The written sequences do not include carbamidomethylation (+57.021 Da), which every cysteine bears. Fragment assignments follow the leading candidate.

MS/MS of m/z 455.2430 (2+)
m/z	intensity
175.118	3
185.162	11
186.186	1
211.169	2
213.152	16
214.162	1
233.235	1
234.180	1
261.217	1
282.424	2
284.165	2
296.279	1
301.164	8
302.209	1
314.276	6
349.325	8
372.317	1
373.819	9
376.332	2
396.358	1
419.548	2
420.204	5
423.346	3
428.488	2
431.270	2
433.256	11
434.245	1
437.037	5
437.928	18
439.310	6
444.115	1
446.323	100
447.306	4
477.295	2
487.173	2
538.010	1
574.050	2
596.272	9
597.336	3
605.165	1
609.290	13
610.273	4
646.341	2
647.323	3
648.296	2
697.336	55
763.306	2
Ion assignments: 175.118 [y1 +R], 596.272 [y5], 697.336 [y6 +T], 213.152 [b2 +LV], 185.162 [a2]
Peptide: LVTYGSNR
Match probability: 0.90
Not ruled out: none close
Chemical formula: C39H64N12O13
Calculated monoisotopic mass: 908.4716 Da
Error: -0.1 ppm
Bond coverage: 3 of 7
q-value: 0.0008
Observed mass: 908.471 Da

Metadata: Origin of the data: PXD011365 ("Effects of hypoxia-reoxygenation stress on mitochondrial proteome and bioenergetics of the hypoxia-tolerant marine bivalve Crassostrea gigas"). Origin (species): Magallana gigas. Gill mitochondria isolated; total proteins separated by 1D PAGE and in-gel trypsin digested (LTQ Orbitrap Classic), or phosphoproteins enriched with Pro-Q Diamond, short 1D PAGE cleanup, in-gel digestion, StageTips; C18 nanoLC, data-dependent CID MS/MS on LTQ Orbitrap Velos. Experimental condition: material: gill mitochondria; extract: phosphoprotein-enriched mitochondrial proteins. enzyme=trypsin.